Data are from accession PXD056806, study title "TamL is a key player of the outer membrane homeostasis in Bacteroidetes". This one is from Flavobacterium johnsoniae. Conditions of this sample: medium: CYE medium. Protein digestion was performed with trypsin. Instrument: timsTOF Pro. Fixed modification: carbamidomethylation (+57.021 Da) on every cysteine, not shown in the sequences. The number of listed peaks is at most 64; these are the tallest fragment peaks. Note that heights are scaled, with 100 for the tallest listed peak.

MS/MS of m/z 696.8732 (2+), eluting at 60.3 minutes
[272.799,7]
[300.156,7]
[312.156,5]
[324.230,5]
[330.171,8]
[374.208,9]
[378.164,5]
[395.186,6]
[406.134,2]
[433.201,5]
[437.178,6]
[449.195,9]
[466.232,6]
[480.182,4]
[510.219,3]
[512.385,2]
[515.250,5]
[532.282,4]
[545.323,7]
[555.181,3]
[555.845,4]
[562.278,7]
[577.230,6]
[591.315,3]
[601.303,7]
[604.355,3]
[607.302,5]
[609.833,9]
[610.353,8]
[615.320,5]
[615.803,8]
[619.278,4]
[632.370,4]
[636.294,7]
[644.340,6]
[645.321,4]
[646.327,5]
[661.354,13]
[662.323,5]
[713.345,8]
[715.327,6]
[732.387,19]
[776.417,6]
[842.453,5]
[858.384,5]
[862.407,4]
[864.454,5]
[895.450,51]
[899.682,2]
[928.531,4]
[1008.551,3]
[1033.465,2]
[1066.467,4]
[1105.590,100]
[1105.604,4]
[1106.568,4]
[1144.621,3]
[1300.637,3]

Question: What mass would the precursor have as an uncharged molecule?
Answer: (m/z − 1.00728) × 2 = 1391.732 Da.

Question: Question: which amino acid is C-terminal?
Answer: That is lysine (K).

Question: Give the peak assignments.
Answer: y5 562.28, y8 895.45, y9 1008.55, y10 1105.59, y11++ 609.83, b6 661.35, b7 732.39, y3-H2O 330.17, y12-H2O++ 644.34, internal-PIY 374.21

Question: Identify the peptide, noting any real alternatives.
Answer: SSLPIYAVDVNSK - 99%